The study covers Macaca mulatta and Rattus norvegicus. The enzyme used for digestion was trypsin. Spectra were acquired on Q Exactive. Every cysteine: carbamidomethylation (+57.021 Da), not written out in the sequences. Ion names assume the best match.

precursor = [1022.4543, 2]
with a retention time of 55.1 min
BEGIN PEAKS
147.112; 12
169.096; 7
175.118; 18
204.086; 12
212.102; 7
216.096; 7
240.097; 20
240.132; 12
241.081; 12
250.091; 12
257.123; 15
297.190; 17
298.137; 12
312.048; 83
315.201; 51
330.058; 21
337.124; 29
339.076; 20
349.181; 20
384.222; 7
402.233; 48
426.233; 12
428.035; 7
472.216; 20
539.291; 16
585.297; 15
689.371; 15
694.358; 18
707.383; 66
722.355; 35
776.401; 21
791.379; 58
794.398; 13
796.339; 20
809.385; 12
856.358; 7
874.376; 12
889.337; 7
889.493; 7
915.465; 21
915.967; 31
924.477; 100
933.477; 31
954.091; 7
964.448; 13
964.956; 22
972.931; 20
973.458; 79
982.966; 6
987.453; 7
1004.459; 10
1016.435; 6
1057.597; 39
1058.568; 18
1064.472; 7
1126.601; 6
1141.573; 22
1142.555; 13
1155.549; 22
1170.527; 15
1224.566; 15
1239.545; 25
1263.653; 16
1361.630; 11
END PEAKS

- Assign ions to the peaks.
  y1 147.11 | int PA 169.10 | b2 216.10 | int QQ 257.12 | y3-H2O 297.19 | y3 315.20 | y4-H2O 384.22 | y4 402.23 | b4 472.22 | y5 539.29 | b5 585.30 | y7-H2O 689.37 | a6 694.36 | y7 707.38 | b6 722.36 | y8-H3PO4 776.40 | b7-H3PO4 791.38 | y8 874.38 | y9-H3PO4 889.49 | precursor-H3PO4^2 973.46 | y9 987.45 | y11 1155.55 | b10 1170.53 | y12-H3PO4 1224.57 | b11-H3PO4 1239.55 | y13-H3PO4 1361.63

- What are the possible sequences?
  {"SQQQLHS[Phospho]PALS[Phospho]PAHSPAK": 0.99}